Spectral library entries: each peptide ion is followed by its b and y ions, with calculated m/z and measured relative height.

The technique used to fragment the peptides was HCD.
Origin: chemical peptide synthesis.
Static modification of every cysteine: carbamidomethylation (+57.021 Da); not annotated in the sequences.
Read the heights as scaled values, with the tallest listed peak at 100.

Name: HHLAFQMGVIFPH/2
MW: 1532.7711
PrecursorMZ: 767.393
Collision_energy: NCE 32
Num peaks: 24
156.0768 49 y1
253.1295 100 y2
275.1251 45 b2
367.6903 3 b6++
388.2092 11 b3
400.1979 16 y3
459.2463 7 b4
461.7213 20 b8++
511.2555 9 b9++
513.2820 7 y4
567.7975 4 b10++
606.3147 8 b5
669.3719 3 y6
698.8633 7 y12++
734.3733 9 b6
800.4124 4 y7
865.4138 8 b7
922.4352 17 b8
1021.5037 37 b9
1075.5393 5 y9
1134.5876 30 b10
1146.5764 10 y10
1259.6605 16 y11
1281.6561 29 b11

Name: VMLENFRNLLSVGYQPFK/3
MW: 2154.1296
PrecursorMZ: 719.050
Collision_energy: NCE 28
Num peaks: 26
147.1128 7 y1
231.1162 30 b2
344.2002 6 b3
391.2340 26 y3
419.7265 3 y7++
473.2428 4 b4
502.7527 11 b8++
519.2925 3 y4
559.2948 20 b9++
615.8368 4 b10++
682.3559 7 y5
711.3986 5 y12++
739.3774 44 y6
784.9328 6 y13++
838.4457 16 y7
841.9543 11 y14++
890.4553 5 b7
906.4756 32 y15++
925.4778 54 y8
963.0176 100 y16++
1004.4982 9 b8
1028.5378 24 y17++
1038.5619 9 y9
1117.5823 12 b9
1230.6664 4 b10
1317.6984 5 b11

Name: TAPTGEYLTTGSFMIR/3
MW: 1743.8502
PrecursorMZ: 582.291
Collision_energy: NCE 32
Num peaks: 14
173.0921 27 b2
175.1190 22 y1
283.6596 4 y4++
288.2030 10 y2
419.2435 25 y3
566.3119 28 y4
653.3439 34 y5
710.3654 100 y6
720.3199 6 b7
811.4131 64 y7
833.4039 4 b8
912.4608 50 y8
1025.5448 7 y9
1457.6617 3 b14

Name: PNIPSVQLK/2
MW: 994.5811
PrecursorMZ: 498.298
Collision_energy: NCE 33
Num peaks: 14
147.1128 14 y1
212.1030 100 b2
244.1656 3 y4++
260.1969 5 y2
325.1870 23 b3
336.2080 4 y6++
388.2554 4 y3
487.3239 3 y4
574.3559 7 y5
608.3402 2 b6
671.4086 85 y6
736.3988 3 b7
784.4927 11 y7
898.5356 10 y8

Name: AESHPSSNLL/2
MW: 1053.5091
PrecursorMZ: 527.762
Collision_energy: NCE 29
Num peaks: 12
132.1019 31 y1
201.0870 7 b2
245.1860 10 y2
405.6725 9 b8++
425.1779 12 b4
462.2145 9 b9++
609.2627 2 b6
630.3457 2 y6
696.2947 5 b7
810.3376 100 b8
854.4366 3 y8
923.4218 52 b9